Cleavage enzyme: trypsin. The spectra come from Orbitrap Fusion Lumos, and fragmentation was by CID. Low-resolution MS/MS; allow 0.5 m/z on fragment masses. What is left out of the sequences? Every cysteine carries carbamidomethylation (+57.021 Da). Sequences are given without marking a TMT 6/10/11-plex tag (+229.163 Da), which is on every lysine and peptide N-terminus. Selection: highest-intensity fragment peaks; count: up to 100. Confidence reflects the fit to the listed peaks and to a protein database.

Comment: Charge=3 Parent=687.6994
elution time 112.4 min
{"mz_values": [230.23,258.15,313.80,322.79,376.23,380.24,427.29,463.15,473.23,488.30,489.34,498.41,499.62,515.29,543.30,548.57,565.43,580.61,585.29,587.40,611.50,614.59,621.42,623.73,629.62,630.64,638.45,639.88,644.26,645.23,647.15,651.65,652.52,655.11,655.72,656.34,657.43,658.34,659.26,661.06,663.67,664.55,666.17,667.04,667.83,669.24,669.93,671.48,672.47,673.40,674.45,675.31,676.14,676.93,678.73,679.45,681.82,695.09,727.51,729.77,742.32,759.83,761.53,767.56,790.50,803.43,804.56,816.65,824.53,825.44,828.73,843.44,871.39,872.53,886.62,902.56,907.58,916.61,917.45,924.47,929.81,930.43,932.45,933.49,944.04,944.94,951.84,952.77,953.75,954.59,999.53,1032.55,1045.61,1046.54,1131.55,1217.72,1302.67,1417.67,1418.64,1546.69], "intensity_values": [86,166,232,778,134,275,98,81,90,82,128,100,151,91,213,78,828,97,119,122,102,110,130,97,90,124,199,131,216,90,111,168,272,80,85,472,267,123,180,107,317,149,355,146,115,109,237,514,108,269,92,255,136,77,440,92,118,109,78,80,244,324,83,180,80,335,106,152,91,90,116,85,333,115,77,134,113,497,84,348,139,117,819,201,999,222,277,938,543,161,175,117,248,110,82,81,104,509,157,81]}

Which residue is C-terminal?
It is arginine (R).

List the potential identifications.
{"PSELFELQEDEALRR": "secure"}

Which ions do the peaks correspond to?
944.04 b14(2+); 565.43 y9(2+); 932.45 b6; 322.79 y5(2+); 1417.67 b10; 656.34 b4; 803.43 b5; 759.83 y12(2+); 380.24 y6(2+); 657.43 b4 iso1; 1045.61 b7; 742.32 y6-NH3; 644.26 y5; 543.30 b3; 933.49 b6 iso1; 258.15 y4(2+); 1418.64 b10 iso1; 587.40 b8(2+); 681.82 precursor-H2O(3+); 1046.54 b7 iso1; 804.56 b5 iso1; 1302.67 b9; 427.29 y3-NH3; 515.29 y4; 824.53 y13(2+); 645.23 y5 iso1; 1546.69 b11